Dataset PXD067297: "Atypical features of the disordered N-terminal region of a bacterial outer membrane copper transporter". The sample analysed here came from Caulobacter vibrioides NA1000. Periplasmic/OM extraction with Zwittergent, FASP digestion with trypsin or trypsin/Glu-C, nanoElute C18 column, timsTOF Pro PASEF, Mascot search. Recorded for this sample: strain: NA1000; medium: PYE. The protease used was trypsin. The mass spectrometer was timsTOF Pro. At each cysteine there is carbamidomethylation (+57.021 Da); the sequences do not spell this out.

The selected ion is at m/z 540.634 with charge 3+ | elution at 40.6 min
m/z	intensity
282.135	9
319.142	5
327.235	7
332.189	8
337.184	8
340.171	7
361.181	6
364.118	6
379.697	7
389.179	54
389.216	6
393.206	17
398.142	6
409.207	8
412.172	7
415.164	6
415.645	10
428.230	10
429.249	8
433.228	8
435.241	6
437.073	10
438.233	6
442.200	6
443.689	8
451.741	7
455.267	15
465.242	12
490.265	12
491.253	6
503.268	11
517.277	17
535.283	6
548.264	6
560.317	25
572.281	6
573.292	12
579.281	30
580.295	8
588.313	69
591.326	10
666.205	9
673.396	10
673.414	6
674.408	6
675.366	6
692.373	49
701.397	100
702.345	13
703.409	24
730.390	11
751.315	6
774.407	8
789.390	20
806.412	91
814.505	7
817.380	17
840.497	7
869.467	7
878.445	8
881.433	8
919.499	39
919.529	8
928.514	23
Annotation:
mz,ion
337.18,y2 +W(kyn)K
465.24,y4 +AG
579.28,y5 +N
692.37,y6 +L
806.41,y7 +N
919.50,y8 +L
517.28,b5
588.31,b6 +A
701.40,b7 +I
928.51,b9 +LN
789.39,y7-NH3
451.74,y8-NH3^2+
560.32,a6
389.18,APGY internal
Likeliest peptide: KAPGYAILNLNAGW(kyn)K (0.90)
Modifications: oxidation to kynurenine on W14
Elemental formula: C75H118N20O20
Monoisotopic mass: 1618.8831 Da
Protein's organism: Caulobacter vibrioides
Residues whose order the peaks leave open: K1-Y5, A12-G13, W14-K15